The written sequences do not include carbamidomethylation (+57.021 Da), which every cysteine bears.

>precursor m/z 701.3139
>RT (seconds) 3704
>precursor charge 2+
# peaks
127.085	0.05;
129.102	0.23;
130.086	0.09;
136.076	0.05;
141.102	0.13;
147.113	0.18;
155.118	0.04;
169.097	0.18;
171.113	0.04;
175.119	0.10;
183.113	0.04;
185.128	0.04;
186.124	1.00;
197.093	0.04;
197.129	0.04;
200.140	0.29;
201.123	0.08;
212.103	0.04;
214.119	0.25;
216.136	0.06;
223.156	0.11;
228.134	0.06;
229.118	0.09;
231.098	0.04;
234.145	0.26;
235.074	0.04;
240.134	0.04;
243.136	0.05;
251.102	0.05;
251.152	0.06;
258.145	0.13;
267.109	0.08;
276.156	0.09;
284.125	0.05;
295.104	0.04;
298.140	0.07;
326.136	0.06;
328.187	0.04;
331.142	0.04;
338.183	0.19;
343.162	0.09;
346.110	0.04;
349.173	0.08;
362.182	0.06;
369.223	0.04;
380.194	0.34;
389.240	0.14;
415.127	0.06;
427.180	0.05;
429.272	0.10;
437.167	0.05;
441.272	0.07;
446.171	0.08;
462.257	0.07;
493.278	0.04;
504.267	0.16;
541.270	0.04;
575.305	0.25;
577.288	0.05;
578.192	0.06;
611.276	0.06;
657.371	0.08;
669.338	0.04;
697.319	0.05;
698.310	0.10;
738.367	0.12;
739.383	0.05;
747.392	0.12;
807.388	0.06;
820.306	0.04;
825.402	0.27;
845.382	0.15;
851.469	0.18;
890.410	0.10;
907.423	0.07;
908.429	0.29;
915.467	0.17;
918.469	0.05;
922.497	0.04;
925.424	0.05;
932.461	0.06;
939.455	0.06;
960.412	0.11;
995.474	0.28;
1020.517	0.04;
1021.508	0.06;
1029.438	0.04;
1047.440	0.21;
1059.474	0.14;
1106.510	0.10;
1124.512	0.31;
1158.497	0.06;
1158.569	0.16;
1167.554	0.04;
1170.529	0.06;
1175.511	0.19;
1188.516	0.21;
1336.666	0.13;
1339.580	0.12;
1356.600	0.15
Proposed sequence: NVESM(ox)SYADIEK
Assignment confidence: 99%
Chemical formula: C58H92N14O24S; Mass error: +0.2 ppm; Explained intensity: 38%; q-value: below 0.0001; Protein: Dihydrolipoyllysine-residue succinyltransferase component of 2-oxoglutarate dehydrogenase complex, mitochondrial (g.42201, A0A1B6GT63)
Identified fragments:
y(1)-18	129.102
y(1)-17	130.086
Y immonium	136.076
y(1)	147.113
a(2)	186.124
b(2)-17	197.093
b(2)	214.119
y(2)-18	258.145
y(2)	276.156
b(3)-17	326.136
b(3)	343.162
y(3)	389.240
SYAD internal	437.167
y(4)	504.267
y(5)	575.305
y(6)	738.367
y(7)-18	807.388
y(7)	825.402
y(9)-64	995.474
y(9)	1059.474
y(10)-64	1124.512
y(10)	1188.516
Another precursor seems to contribute: LEHICGLDIDSK/2 at m/z 700.35, with y(2) 234.145, b(2) 243.136, y(3) 349.173, b(3) 380.194, y(4) 462.257, b(4) 493.278, y(7) 747.392, y(8) 907.423

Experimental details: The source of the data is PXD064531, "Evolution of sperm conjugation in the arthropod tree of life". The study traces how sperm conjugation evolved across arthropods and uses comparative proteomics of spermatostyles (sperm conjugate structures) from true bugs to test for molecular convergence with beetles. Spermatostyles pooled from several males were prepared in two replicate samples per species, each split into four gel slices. Spermatostyles microdissected from seminal vesicles, sperm removed, solubilised in Laemmli buffer, separated by SDS-PAGE into 4 slices, in-gel trypsin digestion; nanoLC C18 90 min gradient on Orbitrap Fusion Lumos, data-dependent top-20 CID MS/MS. Sample conditions: organism: Cuerna striata; material: spermatostyles (pooled from several males); extract: SDS-PAGE gel slice, in-gel tryptic digest; fraction: gel slice 2. Digestion of the proteins employed trypsin. The measurements were made on Orbitrap Fusion Lumos.